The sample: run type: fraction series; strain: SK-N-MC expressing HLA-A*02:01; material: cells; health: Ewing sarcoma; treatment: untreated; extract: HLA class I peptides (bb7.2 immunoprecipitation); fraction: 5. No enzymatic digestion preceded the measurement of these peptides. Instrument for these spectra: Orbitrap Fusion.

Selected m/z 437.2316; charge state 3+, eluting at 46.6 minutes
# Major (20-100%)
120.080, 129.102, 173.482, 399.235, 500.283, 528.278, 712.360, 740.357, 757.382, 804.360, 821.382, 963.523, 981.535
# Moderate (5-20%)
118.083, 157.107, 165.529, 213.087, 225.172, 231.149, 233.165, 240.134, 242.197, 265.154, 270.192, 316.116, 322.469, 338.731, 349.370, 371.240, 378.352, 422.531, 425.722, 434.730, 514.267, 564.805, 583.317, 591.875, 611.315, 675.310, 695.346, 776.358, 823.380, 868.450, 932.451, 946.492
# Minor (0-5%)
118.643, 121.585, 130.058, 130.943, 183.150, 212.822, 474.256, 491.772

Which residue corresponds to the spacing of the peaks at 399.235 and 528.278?
It works out to 129.043, which fits glutamate (E) (residue mass 129.043).

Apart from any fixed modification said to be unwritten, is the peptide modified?
Yes (oxidation on M5).

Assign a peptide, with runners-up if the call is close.
RLEEM[+15.9949]EKIFV (0.99)

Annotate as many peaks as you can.
- F immonium, 120.080
- a2, 242.197
- y2, 265.154
- b2, 270.192
- a3, 371.240
- b3, 399.235
- a4, 500.283
- b8-18^2+, 514.267
- b4, 528.278
- b5-64, 611.315
- b5, 675.310
- b6-64, 740.357
- a6, 776.358
- b6, 804.360
- b7-64, 868.450
- b7, 932.451
- b8-64, 981.535